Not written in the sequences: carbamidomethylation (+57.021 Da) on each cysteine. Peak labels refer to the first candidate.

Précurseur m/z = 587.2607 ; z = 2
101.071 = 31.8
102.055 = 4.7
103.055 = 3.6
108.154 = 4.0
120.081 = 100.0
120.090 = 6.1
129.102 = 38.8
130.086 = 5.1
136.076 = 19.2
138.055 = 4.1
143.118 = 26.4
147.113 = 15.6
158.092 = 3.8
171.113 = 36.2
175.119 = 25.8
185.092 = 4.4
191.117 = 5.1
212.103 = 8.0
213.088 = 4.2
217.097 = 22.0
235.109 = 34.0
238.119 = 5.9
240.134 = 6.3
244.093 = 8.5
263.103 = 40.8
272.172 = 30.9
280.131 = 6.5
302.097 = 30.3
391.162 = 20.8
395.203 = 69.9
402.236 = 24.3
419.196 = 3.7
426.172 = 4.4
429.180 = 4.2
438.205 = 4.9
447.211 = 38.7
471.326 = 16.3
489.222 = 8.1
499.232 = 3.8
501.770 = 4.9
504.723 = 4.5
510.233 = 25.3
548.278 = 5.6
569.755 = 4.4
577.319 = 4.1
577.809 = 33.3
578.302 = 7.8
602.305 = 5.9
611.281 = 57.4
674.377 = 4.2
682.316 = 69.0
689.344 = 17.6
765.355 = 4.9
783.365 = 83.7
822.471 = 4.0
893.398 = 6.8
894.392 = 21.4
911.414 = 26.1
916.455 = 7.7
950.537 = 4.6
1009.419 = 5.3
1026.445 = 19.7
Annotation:
- 175.119: y(1) +R
- 395.203: y(3) +GY
- 510.233: y(4) +N(deam)
- 611.281: y(5) +T
- 682.316: y(6) +A
- 783.365: y(7) +T
- 911.414: y(8) +Q
- 1026.445: y(9) +D
- 263.103: b(2) +FD
- 391.162: b(3) +Q
- 158.092: y(1)-NH3
- 765.355: y(7)-H2O
- 893.398: y(8)-H2O
- 894.392: y(8)-NH3
- 447.211: y(8)-H2O^2
- 1009.419: y(9)-NH3
- 504.723: y(9)-H2O^2
- 235.109: a(2)
- 244.093: DQ internal
- 101.071: immonium Q
- 120.081: immonium F
- 136.076: immonium Y
Top candidate: FDQTATN(deam)GYR
Reliability: 0.99
Modified residues: deamidation on N7; Chemical formula: C50H72N14O19; Precursor mass error: -2.5 ppm; Cleavages seen: 8 of 9; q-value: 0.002; Taxon: Liquorilactobacillus hordei

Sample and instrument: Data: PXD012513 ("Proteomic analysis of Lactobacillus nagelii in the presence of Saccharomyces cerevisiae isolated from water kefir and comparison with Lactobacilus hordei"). Proteins were digested with trypsin. The instrument was Q Exactive HF, and the fragmentation method was HCD.